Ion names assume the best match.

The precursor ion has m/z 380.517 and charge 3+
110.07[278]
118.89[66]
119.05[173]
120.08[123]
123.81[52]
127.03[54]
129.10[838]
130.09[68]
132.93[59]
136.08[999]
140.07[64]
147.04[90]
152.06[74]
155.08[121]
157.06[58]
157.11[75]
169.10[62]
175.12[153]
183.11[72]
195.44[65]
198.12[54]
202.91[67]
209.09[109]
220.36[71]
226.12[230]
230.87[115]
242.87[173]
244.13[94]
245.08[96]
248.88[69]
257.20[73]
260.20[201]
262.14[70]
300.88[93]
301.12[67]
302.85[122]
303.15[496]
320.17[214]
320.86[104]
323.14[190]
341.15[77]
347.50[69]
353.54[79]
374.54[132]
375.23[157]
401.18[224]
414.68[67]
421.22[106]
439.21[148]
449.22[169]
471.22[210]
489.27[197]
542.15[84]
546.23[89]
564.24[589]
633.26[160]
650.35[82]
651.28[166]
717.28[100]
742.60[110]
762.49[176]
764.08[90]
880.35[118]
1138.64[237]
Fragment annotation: 260.20 y2 +KI, 375.23 y3 +D, 489.27 y4 +N, 320.17 b2 +YR, 449.22 b3 +E, 564.24 b4 +D, 651.28 b5 +S, 880.35 b7 +ND, 303.15 b2-NH3, 546.23 b4-H2O, 633.26 b5-H2O, 421.22 a3, 401.18 int(RED), 136.08 Y immonium
Ranked matches: {"YREDSNDKI": "almost certain"}
Mods: none
Chemical formula: C47H74N14O19
Calculated monoisotopic mass: 1138.5255 Da
Matched intensity: 39%
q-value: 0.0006
From protein: Ankyrin repeat domain-containing protein 11 (ANKRD11, Q6UB99)
Protein positions: 1292-1300
Taxon: Homo sapiens
Precursor neutral mass: 1138.529 Da

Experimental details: Sample source (organism): Homo sapiens. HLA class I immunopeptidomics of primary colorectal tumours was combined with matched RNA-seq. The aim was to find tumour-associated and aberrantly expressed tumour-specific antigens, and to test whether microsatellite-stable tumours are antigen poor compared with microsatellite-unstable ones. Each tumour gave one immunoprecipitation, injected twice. Experimental condition: material: primary tumor tissue (colon); clinical group: colorectal adenocarcinoma; extract: HLA class I peptides (W6/32 immunoprecipitation). Digestion protocol: none (no protease). Mass spectrometer used: Orbitrap Ascend.